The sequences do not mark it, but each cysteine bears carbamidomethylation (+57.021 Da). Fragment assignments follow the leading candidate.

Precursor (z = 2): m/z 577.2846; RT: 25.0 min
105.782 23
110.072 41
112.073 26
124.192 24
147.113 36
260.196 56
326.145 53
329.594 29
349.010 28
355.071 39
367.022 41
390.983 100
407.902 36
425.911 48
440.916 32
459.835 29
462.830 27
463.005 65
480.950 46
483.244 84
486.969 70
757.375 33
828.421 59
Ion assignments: 147.11 -> y1+ | 260.20 -> y2+ | 828.42 -> y8+ | 483.24 -> y9++ | 326.15 -> b3+ | 110.07 -> Imm-H
Top hit: STHATGHSDIK
Conf.: 99%
PTMs: none | Mass error: +2.0 ppm | Explained intensity: 32% | Protein match: RNA polymerase-associated protein RTF1 (RTF1, P53064) | Residues: 152-162 | Taxon: Saccharomyces cerevisiae | Precursor neutral mass: 1152.555 Da | Residues the ladder does not order: S1-T2, A4-D9

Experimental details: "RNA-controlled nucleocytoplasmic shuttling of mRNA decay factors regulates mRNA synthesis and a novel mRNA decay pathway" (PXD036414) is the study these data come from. The sample is from Saccharomyces cerevisiae. Sample conditions: treatment: anti-FLAG pull-down (bait Xrn1-FLAG); extract: SDS-PAGE in-gel tryptic digest. Digestion protease: trypsin. The measurements used Q Exactive as the mass spectrometer and HCD for fragmentation.